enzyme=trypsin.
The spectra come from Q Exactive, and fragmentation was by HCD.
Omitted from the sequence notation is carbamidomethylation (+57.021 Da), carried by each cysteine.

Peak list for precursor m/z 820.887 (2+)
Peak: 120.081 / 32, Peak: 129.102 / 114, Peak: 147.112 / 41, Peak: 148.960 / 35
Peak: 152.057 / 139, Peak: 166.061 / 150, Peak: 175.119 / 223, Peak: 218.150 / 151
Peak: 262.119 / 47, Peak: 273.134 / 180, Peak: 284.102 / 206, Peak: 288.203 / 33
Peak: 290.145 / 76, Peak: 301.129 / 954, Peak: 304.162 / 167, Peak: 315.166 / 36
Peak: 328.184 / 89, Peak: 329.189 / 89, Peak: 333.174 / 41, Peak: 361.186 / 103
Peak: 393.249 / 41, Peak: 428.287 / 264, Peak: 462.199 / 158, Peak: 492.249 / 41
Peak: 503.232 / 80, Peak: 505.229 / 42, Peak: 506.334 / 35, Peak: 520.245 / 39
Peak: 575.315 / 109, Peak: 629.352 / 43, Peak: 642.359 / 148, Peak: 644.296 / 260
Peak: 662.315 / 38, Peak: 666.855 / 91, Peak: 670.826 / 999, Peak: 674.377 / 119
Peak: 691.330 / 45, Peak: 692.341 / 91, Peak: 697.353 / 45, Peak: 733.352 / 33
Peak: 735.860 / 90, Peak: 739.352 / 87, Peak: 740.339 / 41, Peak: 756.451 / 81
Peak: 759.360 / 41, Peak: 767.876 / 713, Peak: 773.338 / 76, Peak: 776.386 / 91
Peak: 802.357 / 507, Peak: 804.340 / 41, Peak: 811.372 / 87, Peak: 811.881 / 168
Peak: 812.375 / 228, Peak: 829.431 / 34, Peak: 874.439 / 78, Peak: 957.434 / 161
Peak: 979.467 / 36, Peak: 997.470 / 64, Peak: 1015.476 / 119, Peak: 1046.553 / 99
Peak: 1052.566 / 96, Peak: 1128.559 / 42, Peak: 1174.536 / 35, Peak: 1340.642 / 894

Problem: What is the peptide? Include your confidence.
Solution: YHPDINKEPGAEDR
Reliability: 99%
Other possibilities: none close

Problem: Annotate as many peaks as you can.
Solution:
ion	m/z
y1	175.119
a2	273.134
y2	290.145
b2	301.129
y6	644.296
y12-17(2+)	662.315
y12(2+)	670.826
int. PDINKE	697.353
y13(2+)	739.352
b6	740.339
y7	773.338
precursor-18(2+)	811.881
precursor-17(2+)	812.375
b8-18	979.467
b8	997.470
y9	1015.476
y10	1128.559
y12	1340.642

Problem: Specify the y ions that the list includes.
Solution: y1, y2, y6, y7, y9, y10, y12 and y13.